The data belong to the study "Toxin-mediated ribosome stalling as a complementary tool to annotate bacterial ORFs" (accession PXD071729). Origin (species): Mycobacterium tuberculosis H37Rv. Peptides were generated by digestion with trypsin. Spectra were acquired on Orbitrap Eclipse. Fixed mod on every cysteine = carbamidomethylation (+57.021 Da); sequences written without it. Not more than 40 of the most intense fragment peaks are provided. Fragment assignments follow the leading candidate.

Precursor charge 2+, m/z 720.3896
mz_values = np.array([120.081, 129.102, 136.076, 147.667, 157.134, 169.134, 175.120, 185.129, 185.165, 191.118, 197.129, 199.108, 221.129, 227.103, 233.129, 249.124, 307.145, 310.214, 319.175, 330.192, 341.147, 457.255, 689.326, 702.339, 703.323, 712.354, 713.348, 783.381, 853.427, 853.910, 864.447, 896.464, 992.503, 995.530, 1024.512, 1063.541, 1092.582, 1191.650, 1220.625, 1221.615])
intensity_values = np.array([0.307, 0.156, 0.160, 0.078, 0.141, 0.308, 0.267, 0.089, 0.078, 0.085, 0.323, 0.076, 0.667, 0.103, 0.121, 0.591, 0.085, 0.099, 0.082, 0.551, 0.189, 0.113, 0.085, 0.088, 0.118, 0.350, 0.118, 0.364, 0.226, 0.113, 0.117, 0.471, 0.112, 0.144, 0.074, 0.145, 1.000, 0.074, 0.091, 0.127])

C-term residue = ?
It is arginine (R).

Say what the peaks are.
175.120 y1+ +R
712.354 y6+
783.381 y7+ +A
896.464 y8+ +I
995.530 y9+ +V
1092.582 y10+ +P
1191.650 y11+ +V
249.124 b2+ +TF
221.129 a2+
157.134 internal IA-CO
169.134 internal VP-CO
185.129 internal IA
197.129 internal VP
310.214 internal PVI
120.081 Imm-F
136.076 Imm-Y

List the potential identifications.
TFVPVIAGVSYMR
Confidence in the match: 99%